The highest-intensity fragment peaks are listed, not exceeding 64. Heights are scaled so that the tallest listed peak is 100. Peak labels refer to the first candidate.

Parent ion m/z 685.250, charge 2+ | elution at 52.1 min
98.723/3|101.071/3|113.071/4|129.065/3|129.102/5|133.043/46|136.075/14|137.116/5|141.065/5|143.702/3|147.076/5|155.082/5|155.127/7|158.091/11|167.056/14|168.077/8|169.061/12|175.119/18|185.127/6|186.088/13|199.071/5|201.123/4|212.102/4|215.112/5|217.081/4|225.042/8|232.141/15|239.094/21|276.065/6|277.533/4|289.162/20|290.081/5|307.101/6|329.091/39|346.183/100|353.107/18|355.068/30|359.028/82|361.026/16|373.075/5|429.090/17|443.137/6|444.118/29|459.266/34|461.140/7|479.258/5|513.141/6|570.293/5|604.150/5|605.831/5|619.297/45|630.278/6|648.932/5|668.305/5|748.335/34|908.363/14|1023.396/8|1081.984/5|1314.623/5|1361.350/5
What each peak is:
| m/z | ion |
|---|---|
| 101.07 | a1+ |
| 133.04 | imm C(cam) |
| 158.09 | a2+ |
| 168.08 | b2-H2O+ |
| 169.06 | b2-NH3+ |
| 175.12 | y1+ |
| 186.09 | b2+ |
| 215.11 | y2-NH3+ |
| 232.14 | y2+ |
| 276.07 | internal-C(cam)D |
| 289.16 | y3+ |
| 290.08 | internal-C(cam)E |
| 329.09 | b3-NH3+ |
| 346.18 | y4+ |
| 443.14 | b4-H2O+ |
| 444.12 | b4-NH3+ |
| 459.27 | y5+ |
| 461.14 | b4+ |
| 604.15 | b5-NH3+ |
| 619.30 | y6+ |
| 748.34 | y7+ |
| 908.36 | y8+ |
| 1023.40 | y9+ |
Candidate: QGC(cam)DC(cam)EC(cam)LGGGR via the M+1 peak
Certainty: good, 90%
Modifications: carbamidomethylation on C3, carbamidomethylation on C5 and carbamidomethylation on C7 | Order not shown by the fragments: Q1-G2

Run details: The biological material was derived from Homo sapiens. Experimental condition: material: eutopic endometrial stromal cells; method: SILAC spike-in standard, Q Exactive LC-MS/MS. Protein cleavage by trypsin. Fragment ions were generated by HCD.